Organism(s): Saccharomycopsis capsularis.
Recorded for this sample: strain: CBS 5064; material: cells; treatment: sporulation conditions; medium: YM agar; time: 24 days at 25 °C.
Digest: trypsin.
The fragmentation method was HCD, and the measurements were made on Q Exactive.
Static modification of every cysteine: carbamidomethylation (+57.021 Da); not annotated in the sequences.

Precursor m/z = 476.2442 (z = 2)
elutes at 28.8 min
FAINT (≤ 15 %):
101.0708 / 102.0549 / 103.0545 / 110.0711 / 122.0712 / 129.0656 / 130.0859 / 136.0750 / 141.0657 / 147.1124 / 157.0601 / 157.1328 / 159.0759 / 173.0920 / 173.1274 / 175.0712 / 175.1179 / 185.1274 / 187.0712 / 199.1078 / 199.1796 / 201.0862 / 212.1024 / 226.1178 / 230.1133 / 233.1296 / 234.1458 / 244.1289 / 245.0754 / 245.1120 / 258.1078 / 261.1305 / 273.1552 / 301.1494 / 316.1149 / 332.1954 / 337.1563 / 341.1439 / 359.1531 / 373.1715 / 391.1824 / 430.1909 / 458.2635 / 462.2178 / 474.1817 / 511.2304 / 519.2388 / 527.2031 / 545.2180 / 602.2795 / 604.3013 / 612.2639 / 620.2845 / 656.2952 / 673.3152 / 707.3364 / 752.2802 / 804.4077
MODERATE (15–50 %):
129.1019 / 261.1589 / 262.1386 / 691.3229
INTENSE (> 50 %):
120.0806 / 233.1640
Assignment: FLATGAEDK
Probability: 0.99
Molecular formula: C42H66N10O15 | Precursor error: +3.1 ppm | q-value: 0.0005 | Precursor neutral mass: 950.474 Da | Order not fixed by the main ion series: none
What each peak is: 120.0806 imm(F), 233.1640 a2, 691.3229 y7, 261.1589 b2, 129.1019 y1-H2O, 262.1386 y2, 147.1124 y1, 620.2845 y6, 519.2388 y5, 373.1715 y3-H2O, 159.0759 internal TG, 130.0859 y1-NH3, 673.3152 y7-H2O, 230.1133 internal ATG, 212.1024 internal ATG-H2O, 391.1824 y3, 804.4077 y8, 173.0920 internal AT, 157.1328 internal LA-CO, 101.0708 internal GA-CO, 301.1494 internal ATGA, 129.0656 internal GA, 462.2178 y4, 201.0862 internal AE, 244.1289 y2-H2O, 102.0549 imm(E), 185.1274 internal LA, 332.1954 b3, 337.1563 y7-H2O^2, 258.1078 internal GAE, 245.0754 internal ED, 245.1120 y2-NH3, 316.1149 internal AED, 359.1531 internal TGAE, 141.0657 internal TG-H2O, 602.2795 y6-H2O